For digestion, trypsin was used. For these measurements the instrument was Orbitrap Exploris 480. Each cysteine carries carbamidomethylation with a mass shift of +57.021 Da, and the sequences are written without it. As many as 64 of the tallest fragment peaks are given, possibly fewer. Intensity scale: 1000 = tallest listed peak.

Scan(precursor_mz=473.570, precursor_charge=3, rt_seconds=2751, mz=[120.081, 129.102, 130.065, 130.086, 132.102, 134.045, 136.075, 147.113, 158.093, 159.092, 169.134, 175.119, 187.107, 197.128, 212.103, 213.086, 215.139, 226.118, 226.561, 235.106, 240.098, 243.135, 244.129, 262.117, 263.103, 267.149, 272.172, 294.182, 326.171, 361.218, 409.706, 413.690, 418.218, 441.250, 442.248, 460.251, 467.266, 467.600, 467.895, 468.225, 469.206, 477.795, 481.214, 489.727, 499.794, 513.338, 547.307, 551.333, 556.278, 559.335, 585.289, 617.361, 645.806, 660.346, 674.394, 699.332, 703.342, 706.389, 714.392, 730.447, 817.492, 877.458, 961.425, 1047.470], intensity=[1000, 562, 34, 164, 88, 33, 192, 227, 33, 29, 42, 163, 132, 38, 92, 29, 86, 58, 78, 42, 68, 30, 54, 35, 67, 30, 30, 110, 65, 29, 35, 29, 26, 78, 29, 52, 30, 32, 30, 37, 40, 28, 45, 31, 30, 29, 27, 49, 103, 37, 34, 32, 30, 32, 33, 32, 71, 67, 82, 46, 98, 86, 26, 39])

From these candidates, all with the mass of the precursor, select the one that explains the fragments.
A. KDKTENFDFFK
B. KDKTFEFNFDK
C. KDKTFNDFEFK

A: KDKTENFDFFK. Matched b and y ions: 9 for A, 4 for B and 5 for C.

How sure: 99%
What each peak is: 147.113: y1, 294.182: y2, 441.250: y3, 556.278: y4, 703.342: y5, 1047.470: y8, 645.806: y10^2, 244.129: b2, 489.727: b8^2, 129.102: y1-H2O, 130.086: y1-NH3, 226.118: b2-H2O, 585.289: b5-NH3, 699.332: b6-NH3, 961.425: b8-NH3, 481.214: b8-NH3^2, 467.895: precursor-NH3^3, 235.106: int FD-CO, 262.117: int NF, 263.103: int FD, 120.081: Imm-F, 468.225: precursor-NH3^3 13C